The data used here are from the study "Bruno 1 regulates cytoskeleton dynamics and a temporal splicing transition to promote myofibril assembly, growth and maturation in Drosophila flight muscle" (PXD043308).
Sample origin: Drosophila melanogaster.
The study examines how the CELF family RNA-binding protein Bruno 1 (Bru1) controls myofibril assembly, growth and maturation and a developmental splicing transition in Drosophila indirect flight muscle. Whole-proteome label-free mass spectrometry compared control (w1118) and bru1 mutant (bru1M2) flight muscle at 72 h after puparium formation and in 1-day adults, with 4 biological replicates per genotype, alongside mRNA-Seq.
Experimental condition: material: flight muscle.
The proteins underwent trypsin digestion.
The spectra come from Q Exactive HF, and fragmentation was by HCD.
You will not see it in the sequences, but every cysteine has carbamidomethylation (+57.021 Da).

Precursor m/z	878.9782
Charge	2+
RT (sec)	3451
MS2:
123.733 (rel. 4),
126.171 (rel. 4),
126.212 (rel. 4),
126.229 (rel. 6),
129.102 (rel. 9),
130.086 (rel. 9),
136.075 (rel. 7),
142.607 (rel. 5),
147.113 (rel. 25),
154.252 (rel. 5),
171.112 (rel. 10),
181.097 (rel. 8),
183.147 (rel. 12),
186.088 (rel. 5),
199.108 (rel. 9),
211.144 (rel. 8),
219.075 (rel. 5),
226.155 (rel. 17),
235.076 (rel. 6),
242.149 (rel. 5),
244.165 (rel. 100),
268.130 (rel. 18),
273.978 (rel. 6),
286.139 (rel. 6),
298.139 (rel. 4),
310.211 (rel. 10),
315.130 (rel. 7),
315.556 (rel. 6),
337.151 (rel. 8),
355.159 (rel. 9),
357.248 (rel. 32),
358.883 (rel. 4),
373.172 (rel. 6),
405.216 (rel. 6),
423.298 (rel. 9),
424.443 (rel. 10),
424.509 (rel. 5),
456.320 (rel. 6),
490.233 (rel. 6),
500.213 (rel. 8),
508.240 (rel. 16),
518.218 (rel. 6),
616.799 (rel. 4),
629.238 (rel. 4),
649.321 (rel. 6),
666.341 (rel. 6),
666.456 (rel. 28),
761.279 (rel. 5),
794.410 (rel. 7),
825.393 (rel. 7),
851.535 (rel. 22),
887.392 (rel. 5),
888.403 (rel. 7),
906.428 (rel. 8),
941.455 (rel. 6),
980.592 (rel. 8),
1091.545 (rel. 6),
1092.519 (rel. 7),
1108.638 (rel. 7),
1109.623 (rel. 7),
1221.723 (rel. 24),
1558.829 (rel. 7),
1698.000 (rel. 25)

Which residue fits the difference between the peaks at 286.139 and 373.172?
Gap of 87.033 observed, consistent with residue mass 87.032 for serine (S).

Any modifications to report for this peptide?
No.

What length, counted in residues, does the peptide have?
The peptide has 16 residues.

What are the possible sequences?
PTSSYLQEGQPIVLPK (prob. 99%)

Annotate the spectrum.
ion	m/z
y1	147.113
y2	244.165
y3	357.248
y4	456.320
y6	666.456
y8	851.535
y10	1108.638
y11	1221.723
b2	199.108
b3	286.139
b4	373.172
b6	649.321
b8	906.428
y1-H2O	129.102
y1-NH3	130.086
y2-H2O	226.155
b2-H2O	181.097
b3-H2O	268.130
b4-H2O	355.159
b8-H2O	888.403
a2	171.112
int. PI-CO	183.147
int. GQ	186.088
int. PI	211.144
int. LQ	242.149
int. PIV	310.211
int. QEG	315.130
int. YLQ	405.216
int. PIVL	423.298
Y immonium	136.075

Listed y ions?
y1, y2, y3, y4, y6, y8, y10 and y11.

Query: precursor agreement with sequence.
The theoretical value, m/z 878.9776, yields a relative error of +0.7 ppm.

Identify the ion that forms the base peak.
The m/z 244.165 peak is y2, meaning the last 2 residues (PK), charge 1+.